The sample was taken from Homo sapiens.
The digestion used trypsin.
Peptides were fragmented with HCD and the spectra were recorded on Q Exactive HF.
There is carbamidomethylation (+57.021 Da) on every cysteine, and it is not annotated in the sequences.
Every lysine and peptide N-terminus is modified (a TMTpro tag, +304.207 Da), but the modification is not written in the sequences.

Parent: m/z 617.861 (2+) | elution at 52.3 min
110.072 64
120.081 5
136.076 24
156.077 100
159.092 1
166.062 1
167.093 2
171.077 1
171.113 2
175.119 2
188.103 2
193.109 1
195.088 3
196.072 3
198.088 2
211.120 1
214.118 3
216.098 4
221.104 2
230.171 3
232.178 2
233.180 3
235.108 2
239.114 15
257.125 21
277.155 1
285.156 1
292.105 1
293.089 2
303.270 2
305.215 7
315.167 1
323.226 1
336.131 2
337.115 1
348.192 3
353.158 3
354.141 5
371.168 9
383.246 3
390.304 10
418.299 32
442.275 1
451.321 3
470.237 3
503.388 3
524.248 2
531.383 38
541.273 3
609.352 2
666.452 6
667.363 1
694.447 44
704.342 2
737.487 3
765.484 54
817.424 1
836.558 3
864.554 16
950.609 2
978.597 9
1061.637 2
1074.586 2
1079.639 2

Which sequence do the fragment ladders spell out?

Taking the precursor at m/z 617.861 with its charge of 2+, we get a neutral mass of 1233.707 Da.

y series from the C-terminal end, starting value H2O + H+ (19.018):
y1 156.077: +137.059 = H
y2 257.125: +101.048 = T
y3 371.168: +114.043 = N
y4 470.237: +99.069 = V
y5 541.273: +71.036 = A
y6 704.342: +163.069 = Y
y7 817.424: +113.082 = L/I
MH+ - last y ion: 417.29 = L/I with the terminal +304.21

The b series is read from the N-terminus and starts from a proton (1.007):
b1 418.299: +417.292 = L/I with the terminal +304.21
b2 531.383: +113.084 = L/I
b3 694.447: +163.064 = Y
b4 765.484: +71.037 = A
b5 864.554: +99.070 = V
b6 978.597: +114.043 = N
b7 1079.639: +101.042 = T
MH+ - H2O - last b ion: 137.07 = H

The spectrum is assigned to LLYAVNTH, calculated mass 1233.704 Da. The ladders do not distinguish L from I.

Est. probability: 0.99
Assigned peaks:
immonium H 110.072
immonium Y 136.076
y1 156.077
int(AV) 171.113
int(NT-CO) 188.103
int(NT-H2O) 198.088
int(VN) 214.118
int(NT) 216.098
int(YA) 235.108
y2-H2O 239.114
y2 257.125
int(LY) 277.155
int(AVN) 285.156
tag ion 305.215
int(VNT) 315.167
int(LYA) 348.192
y3-H2O 353.158
y3-NH3 354.141
y3 371.168
a1 390.304
b1 418.299
y4 470.237
a2 503.388
y5-NH3 524.248
b2 531.383
y5 541.273
parent-NH3(2+) 609.352
a3 666.452
b3 694.447
y6 704.342
a4 737.487
b4 765.484
y7 817.424
a5 836.558
b5 864.554
b6 978.597
b7-H2O 1061.637
b7 1079.639